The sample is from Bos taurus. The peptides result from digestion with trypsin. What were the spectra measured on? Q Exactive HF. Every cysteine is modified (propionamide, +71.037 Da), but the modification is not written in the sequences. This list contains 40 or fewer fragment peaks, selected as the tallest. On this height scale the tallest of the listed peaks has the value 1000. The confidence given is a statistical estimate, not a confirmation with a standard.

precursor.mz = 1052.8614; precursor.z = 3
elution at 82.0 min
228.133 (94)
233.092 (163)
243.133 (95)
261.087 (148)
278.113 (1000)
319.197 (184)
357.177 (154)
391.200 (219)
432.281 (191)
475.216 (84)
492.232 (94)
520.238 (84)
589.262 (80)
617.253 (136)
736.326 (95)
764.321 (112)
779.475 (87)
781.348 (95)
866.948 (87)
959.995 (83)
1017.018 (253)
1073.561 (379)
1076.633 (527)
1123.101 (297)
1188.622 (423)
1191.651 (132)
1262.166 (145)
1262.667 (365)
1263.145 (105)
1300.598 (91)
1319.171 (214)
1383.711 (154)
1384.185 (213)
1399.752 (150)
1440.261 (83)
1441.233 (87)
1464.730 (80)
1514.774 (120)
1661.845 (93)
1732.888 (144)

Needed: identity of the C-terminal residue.
The residue is lysine (K).

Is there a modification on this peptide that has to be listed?
No, there is none to report.

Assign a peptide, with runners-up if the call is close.
YNLENFMVINSVAFDHADPSIFTVLTAK (99%)

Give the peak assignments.
int. NL	228.13
int. LE	243.13
b2-17	261.09
b2	278.11
y3	319.20
int. NLE	357.18
b3	391.20
y4	432.28
b4	520.24
b5-17	617.25
b6-17	764.32
y7	779.48
b6	781.35
y16^2	866.95
y18^2	960.00
y19^2	1017.02
y20^2	1073.56
y10	1076.63
y21^2	1123.10
y22^2	1188.62
y11	1191.65
y23^2	1262.17
y23^2 M+1	1262.67
y24^2	1319.17
y25^2	1383.71
y13	1399.75
y14	1514.77
y15	1661.85
y16	1732.89

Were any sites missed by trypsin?
No site was missed.

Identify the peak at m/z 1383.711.
The peak at m/z 1383.711 is assigned to y25^2, which represents the last 25 residues (ENFMVINSVAFDHADPSIFTVLTAK), charge 2+.